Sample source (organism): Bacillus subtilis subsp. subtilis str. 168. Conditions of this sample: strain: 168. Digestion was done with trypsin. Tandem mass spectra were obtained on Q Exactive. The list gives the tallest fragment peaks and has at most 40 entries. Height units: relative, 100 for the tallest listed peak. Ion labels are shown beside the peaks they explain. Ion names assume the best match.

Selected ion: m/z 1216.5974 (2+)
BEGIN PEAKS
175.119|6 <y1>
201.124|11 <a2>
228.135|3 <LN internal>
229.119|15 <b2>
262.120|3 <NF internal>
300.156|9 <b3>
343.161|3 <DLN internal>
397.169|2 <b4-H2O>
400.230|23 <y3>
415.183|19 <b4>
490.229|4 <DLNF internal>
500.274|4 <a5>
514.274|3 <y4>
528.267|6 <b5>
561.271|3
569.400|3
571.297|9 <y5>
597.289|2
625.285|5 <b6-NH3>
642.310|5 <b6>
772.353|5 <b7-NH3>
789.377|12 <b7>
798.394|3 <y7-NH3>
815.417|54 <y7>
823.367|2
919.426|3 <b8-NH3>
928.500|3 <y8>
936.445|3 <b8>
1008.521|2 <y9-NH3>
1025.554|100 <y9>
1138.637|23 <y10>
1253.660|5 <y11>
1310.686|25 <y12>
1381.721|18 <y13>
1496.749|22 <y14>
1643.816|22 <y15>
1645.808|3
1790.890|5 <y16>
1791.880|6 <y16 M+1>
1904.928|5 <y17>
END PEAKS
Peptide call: DLADLNFFDAGDIPLPFGNPQR [0.99]
Monoisotopic mass: 2431.1808 Da; Species: Bacillus subtilis; Neutral mass: 2431.180 Da